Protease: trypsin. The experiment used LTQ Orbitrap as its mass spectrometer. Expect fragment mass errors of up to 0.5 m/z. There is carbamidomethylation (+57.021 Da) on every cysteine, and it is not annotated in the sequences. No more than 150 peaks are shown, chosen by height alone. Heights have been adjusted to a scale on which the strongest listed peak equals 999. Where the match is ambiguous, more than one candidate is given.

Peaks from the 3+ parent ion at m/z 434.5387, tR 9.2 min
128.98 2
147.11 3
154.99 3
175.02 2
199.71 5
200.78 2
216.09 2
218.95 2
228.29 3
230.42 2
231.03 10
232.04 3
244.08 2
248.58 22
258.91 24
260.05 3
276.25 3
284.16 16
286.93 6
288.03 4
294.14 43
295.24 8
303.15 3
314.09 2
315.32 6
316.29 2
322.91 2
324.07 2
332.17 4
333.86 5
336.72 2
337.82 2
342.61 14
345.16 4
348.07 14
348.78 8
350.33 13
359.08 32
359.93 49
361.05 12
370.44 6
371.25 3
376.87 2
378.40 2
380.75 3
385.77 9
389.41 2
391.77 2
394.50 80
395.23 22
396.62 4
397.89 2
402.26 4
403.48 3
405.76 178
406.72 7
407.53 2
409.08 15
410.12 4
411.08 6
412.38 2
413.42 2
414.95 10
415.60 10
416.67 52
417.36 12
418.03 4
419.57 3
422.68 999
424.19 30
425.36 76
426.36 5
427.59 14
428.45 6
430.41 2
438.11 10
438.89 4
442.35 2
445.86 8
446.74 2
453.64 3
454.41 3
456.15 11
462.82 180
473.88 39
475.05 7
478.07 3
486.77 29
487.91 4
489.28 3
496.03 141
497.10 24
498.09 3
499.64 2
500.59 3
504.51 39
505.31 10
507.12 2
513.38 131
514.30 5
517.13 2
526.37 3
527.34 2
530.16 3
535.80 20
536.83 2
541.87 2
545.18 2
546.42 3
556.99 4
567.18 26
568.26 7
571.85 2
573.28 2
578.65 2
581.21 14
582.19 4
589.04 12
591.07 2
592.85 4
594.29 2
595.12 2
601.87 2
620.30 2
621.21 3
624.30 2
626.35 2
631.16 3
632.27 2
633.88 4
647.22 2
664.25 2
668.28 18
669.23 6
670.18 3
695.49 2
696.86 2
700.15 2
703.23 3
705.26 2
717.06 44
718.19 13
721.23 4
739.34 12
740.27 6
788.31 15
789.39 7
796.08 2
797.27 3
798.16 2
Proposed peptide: EFTNDKASDFK, probability 99%
Calculated mass: 1300.5935 Da
Precursor error: +0.6 ppm
Intensity explained: 28%
Labelled peaks: 248.58 -> y4^2+, 258.91 -> b2-H2O, 294.14 -> y2, 359.08 -> b6-H2O^2+, 405.76 -> y7^2+, 462.82 -> y8^2+, 496.03 -> y4, 497.10 -> y4 M+1, 513.38 -> y9^2+, 567.18 -> y5, 568.26 -> y5 M+1